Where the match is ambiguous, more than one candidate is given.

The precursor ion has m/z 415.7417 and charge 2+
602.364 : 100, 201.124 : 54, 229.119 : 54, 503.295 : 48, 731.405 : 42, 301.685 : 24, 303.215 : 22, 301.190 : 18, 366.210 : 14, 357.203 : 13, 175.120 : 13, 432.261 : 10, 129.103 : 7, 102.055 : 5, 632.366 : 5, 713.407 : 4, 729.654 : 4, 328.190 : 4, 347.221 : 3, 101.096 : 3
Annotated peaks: [(175.120, "y1"), (303.215, "y2"), (432.261, "y3"), (503.295, "y4"), (602.364, "y5"), (301.685, "y5++"), (731.405, "y6"), (366.210, "y6++"), (229.119, "b2"), (328.190, "b3"), (713.407, "y6-H2O"), (357.203, "y6-H2O++"), (201.124, "a2"), (102.055, "Imm-E")]
Sequence: VEVAEKR
Probability: 0.99
Alternative assignments: none in contention
Bonds covered: 6 of 6
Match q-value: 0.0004
Stretches of unproven order: none

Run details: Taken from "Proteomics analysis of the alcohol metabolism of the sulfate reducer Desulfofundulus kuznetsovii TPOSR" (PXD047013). This one is from Desulfofundulus sp. TPOSR. The sample: strain: TPOSR (DSM 110707); genome: GCF_011393055.1; material: cells; treatment: lactate (20 mM) as electron donor; time: mid-exponential phase. The enzyme used for digestion was trypsin. Data were collected with HCD fragmentation on Orbitrap Exploris 480.